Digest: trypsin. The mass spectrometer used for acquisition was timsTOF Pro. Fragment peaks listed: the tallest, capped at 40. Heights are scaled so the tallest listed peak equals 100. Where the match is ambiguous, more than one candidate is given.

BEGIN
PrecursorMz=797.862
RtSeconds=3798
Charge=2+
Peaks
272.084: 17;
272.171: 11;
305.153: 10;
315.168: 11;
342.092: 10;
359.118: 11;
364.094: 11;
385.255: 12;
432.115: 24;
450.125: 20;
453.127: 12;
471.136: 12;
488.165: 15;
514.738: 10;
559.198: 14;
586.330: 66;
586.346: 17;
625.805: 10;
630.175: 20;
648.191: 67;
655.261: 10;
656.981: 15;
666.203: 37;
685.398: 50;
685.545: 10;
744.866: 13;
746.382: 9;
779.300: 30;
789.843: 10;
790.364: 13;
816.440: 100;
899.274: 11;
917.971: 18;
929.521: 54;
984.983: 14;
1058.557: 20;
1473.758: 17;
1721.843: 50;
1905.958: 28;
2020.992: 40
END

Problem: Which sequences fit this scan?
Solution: SC[Carbamidomethyl]DSSEIMVNSLPR
Confidence: 0.99
Competing matches: -

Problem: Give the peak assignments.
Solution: 272.171 y2, 315.168 internal NSL, 385.255 y3, 432.115 b4-H2O, 450.125 b4, 586.330 y5, 648.191 b6-H2O, 666.203 b6, 685.398 y6, 816.440 y7, 929.521 y8, 1058.557 y9

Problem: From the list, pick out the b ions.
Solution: b4 and b6.

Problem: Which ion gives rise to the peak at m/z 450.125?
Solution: Peak at m/z 450.125, assigned b4: the first 4 residues (SCDS), charge 1+.

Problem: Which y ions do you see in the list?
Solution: y2, y3, y5, y6, y7, y8 and y9.